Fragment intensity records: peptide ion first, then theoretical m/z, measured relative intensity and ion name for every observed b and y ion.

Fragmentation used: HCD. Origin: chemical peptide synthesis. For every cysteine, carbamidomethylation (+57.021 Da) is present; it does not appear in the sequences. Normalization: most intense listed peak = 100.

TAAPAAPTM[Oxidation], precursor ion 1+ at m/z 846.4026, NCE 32
166.05 17 y1
173.09 3 b2
244.13 5 b3
267.10 15 y2
341.18 7 b4
364.15 100 y3
412.22 14 b5
435.19 20 y4
483.26 11 b6
603.28 24 y6
674.32 6 y7
681.36 1 b8

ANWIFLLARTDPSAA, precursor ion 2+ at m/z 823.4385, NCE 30
161.09 7 y2
186.09 15 b2
248.12 4 y3
345.18 34 y4
372.17 76 b3
485.25 11 b4
717.35 18 y7
745.40 6 b6
788.39 46 y8
901.47 49 y9
1014.56 39 y10
1085.63 10 b9
1161.63 100 y11
1274.71 23 y12
1301.70 34 b11

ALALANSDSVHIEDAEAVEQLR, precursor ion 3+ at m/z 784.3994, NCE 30
175.12 15 y1
185.13 100 b2
256.17 100 b3
288.20 15 y2
369.25 17 b4
416.26 9 y3
440.29 6 b5
545.30 14 y4
644.37 9 y5
705.35 26 y12++
715.41 13 y6
754.89 6 y13++
798.40 12 y14++
844.45 9 y7
855.92 6 y15++
899.43 15 y16++
915.49 16 y8
956.46 41 y17++
991.97 83 y18++
1030.52 13 y9
1048.52 28 y19++
1084.03 29 y20++
1159.56 30 y10
1272.64 20 y11
1409.70 18 y12
1508.77 3 y13

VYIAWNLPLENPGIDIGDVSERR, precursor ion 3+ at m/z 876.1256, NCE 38
175.12 33 y1
263.14 100 b2
323.69 4 y5++
331.22 15 y2
376.22 29 b3
409.71 2 y7++
447.26 9 b4
466.25 16 y8++
523.76 2 y9++
547.29 3 y4
580.31 2 y10++
608.82 3 y11++
633.34 3 b5
646.36 30 y5
657.34 28 y12++
714.37 22 y13++
747.38 3 b6
761.39 2 y6
778.89 6 y14++
818.41 5 y7
835.43 6 y15++
860.47 3 b7
883.96 72 y16++
931.50 29 y8
940.50 14 y17++
997.52 20 y18++
1046.52 4 y9
1090.56 12 y19++
1126.08 11 y20++
1159.61 2 y10
1182.62 3 y21++
1216.63 2 y11
1313.68 6 y12
1313.69 6 b11
1427.72 2 y13

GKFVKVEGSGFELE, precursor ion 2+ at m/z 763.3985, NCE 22
148.06 9 y1
186.12 18 b2
261.14 37 y2
333.19 6 b3
390.19 6 y3
432.26 16 b4
495.27 1 b10++
537.26 2 y4
560.36 8 b5
568.81 5 b11++
594.28 2 y5
597.31 1 y11++
633.33 73 b12++
659.42 12 b6
670.84 2 y12++
689.87 100 b13++
734.89 1 y13++
738.33 11 y7
788.47 14 b7
845.49 3 b8
867.37 6 y8
932.52 4 b9
966.44 4 y9
989.54 2 b10
1094.54 6 y10
1136.61 7 b11
1193.60 5 y11
1265.65 18 b12
1340.67 7 y12
1378.74 2 b13

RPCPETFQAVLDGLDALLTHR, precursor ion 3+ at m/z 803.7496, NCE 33
175.12 54 y1
371.17 19 b6++
413.23 33 y3
413.23 33 y7++
508.73 83 b8++
526.31 40 y4
544.25 93 b9++
593.79 18 b10++
639.39 30 y5
640.29 19 b5
650.33 22 b11++
710.43 76 y6
741.33 73 b6
825.46 75 y7
888.40 54 b7
995.56 69 y9
1016.46 30 b8
1087.50 94 b9
1110.59 100 y10
1186.57 42 b10
1223.67 88 y11
1699.81 18 b15

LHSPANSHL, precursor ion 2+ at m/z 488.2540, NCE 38
132.10 2 y1
251.15 100 b2
269.16 36 y2
338.18 21 b3
356.19 12 y3
422.71 9 b8++
431.71 4 y8++
470.24 10 y4
541.27 5 y5
620.32 4 b6
638.33 24 y6
707.35 7 b7
725.36 20 y7

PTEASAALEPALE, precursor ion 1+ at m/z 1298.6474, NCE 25
148.06 1 y1
199.11 2 b2
261.14 2 y2
328.15 9 b3
332.18 1 y3
399.19 25 b4
429.23 29 y4
486.22 9 b5
557.26 13 b6
558.28 7 y5
628.29 38 b7
671.36 2 y6
741.38 35 b8
742.40 3 y7
813.44 2 y8
870.42 100 b9
900.47 1 y9
967.47 4 b10
971.50 1 y10
1038.51 8 b11
1100.55 1 y11
1151.59 12 b12

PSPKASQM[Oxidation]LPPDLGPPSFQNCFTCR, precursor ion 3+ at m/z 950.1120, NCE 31
175.12 8 y1
185.09 7 b2
422.21 5 b8++
478.75 5 b9++
481.28 5 b5
527.27 6 b10++
633.31 9 b12++
658.78 8 y10++
696.37 5 b7
707.31 100 y11++
735.82 9 y12++
843.40 8 b8
857.34 11 y6
932.47 9 b18++
946.92 85 y16++
956.49 36 b9
985.40 7 y7
1132.47 10 y8
1265.62 7 b12
1316.55 35 y10
1413.60 26 y11
1435.72 13 b14
1470.63 22 y12
1795.79 5 y15

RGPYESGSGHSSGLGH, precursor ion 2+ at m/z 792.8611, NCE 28
156.08 70 y1
213.10 69 y2
214.13 3 b2
326.18 8 y3
383.20 22 y4
470.24 25 y5
474.25 3 b4
514.73 8 b10++
557.27 33 y6
558.25 9 b11++
603.29 12 b5
630.27 35 b13++
686.82 39 b14++
690.32 6 b6
694.33 6 y7
715.33 100 b15++
747.34 3 b7
751.35 6 y8
834.37 5 b8
891.40 9 b9
895.40 5 y10
982.43 9 y11
1028.45 30 b10
1111.48 3 y12
1115.49 21 b11
1202.52 10 b12
1259.54 9 b13
1372.62 46 b14
1428.61 3 y15
1429.65 44 b15

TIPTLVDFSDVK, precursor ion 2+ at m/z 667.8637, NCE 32
147.11 20 y1
215.14 28 b2
246.18 30 y2
312.19 17 b3
361.21 3 y3
448.24 7 y4
560.80 100 y10++
595.31 17 y5
710.34 25 y6
809.40 28 y7
922.49 32 y8
1023.54 21 y9
1120.59 40 y10

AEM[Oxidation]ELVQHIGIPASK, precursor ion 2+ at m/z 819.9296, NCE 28
147.11 4 y1
201.09 4 b2
234.14 15 y2
305.18 4 y3
348.12 6 b3
402.23 100 y4
477.16 12 b4
515.32 4 y5
525.31 1 y10++
562.77 1 b10++
572.34 19 y6
581.85 2 y11++
590.25 11 b5
619.32 1 b11++
646.37 1 y12++
667.84 1 b12++
685.42 10 y7
689.32 7 b6
703.36 1 b13++
719.89 10 y13++
746.88 1 b14++
784.41 2 y14++
817.38 3 b7
822.48 15 y8
950.54 13 y9
954.43 9 b8
1049.61 15 y10
1067.52 10 b9
1124.54 9 b10
1162.69 6 y11
1237.62 30 b11
1291.74 4 y12
1334.68 1 b12
1405.71 2 b13
1438.77 1 y13
1492.75 1 b14

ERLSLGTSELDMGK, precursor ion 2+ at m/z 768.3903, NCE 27
147.11 37 y1
204.13 53 y2
335.17 75 y3
450.20 29 y4
563.29 12 y5
703.87 41 y13++
937.43 14 y9
973.49 23 b9
1086.58 28 b10
1201.61 100 b11
1389.67 28 b13